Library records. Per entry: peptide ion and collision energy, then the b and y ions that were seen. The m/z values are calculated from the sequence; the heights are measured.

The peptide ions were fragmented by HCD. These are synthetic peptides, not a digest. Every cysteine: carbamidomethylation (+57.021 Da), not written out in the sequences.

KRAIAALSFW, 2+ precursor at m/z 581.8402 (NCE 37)
```
205.097 999 (y(1))
285.203 50 (b(2))
306.203 40 (b(6)²⁺)
352.166 420 (y(2))
356.240 20 (b(3))
362.745 60 (b(7)²⁺)
406.261 60 (b(8)²⁺)
469.325 50 (b(4))
540.362 110 (b(5))
611.399 360 (b(6))
724.483 370 (b(7))
811.515 539 (b(8))
958.583 240 (b(9))
```

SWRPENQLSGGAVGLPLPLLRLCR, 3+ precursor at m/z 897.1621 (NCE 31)
```
175.119 500 (y(1))
430.220 500 (b(3))
569.350 500 (y(9)²⁺)
606.791 250 (b(11)²⁺)
1130.633 999 (y(21)²⁺)
1137.693 250 (y(9))
```

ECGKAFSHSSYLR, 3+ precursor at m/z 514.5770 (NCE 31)
```
175.119 150 (y(1))
288.203 10 (y(2))
290.081 80 (b(2))
381.698 260 (y(6)²⁺)
425.214 120 (y(7)²⁺)
451.266 90 (y(3))
459.200 40 (b(8)²⁺)
498.749 130 (y(8)²⁺)
534.267 330 (y(9)²⁺)
538.298 450 (y(4))
546.234 20 (b(5))
598.315 100 (y(10)²⁺)
625.330 999 (y(5))
626.825 579 (y(11)²⁺)
706.841 100 (y(12)²⁺)
780.334 10 (b(7))
849.421 140 (y(7))
996.490 80 (y(8))
1067.527 60 (y(9))
```

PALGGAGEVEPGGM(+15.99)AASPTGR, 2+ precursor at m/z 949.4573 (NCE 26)
```
169.097 120 (b(2))
175.119 20 (y(1))
232.140 30 (y(2))
282.181 90 (b(3))
339.203 60 (b(4))
396.224 40 (b(5))
430.241 220 (y(4))
467.261 160 (b(6))
509.243 20 (y(11)²⁺)
517.273 150 (y(5))
524.283 40 (b(7))
588.310 50 (y(6))
653.325 270 (b(8))
659.347 60 (y(7))
752.394 280 (b(9))
780.360 20 (y(17)²⁺)
806.383 20 (y(8))
808.870 60 (y(18)²⁺)
863.404 80 (y(9))
865.412 140 (y(19)²⁺)
881.436 599 (b(10))
900.931 30 (y(20)²⁺)
920.425 40 (y(10))
978.489 20 (b(11))
1017.478 999 (y(11))
1035.510 20 (b(12))
1092.532 10 (b(13))
1146.521 380 (y(12))
1239.567 20 (b(14))
1245.589 230 (y(13))
1310.604 30 (b(15))
1374.632 60 (y(14))
1381.642 60 (b(16))
1431.653 220 (y(15))
1468.674 70 (b(17))
1502.690 50 (y(16))
1559.712 60 (y(17))
1616.733 120 (y(18))
1729.817 20 (y(19))
```

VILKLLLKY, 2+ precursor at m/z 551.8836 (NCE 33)
```
182.081 999 (y(1))
213.160 779 (b(2))
310.176 470 (y(2))
326.244 110 (b(3))
389.265 60 (y(6)²⁺)
423.260 170 (y(3))
445.807 280 (y(7)²⁺)
454.339 100 (b(4))
461.347 30 (b(8)²⁺)
502.349 170 (y(8)²⁺)
536.344 130 (y(4))
567.423 250 (b(5))
649.428 290 (y(5))
680.507 420 (b(6))
777.523 370 (y(6))
793.591 430 (b(7))
890.607 969 (y(7))
1003.691 120 (y(8))
```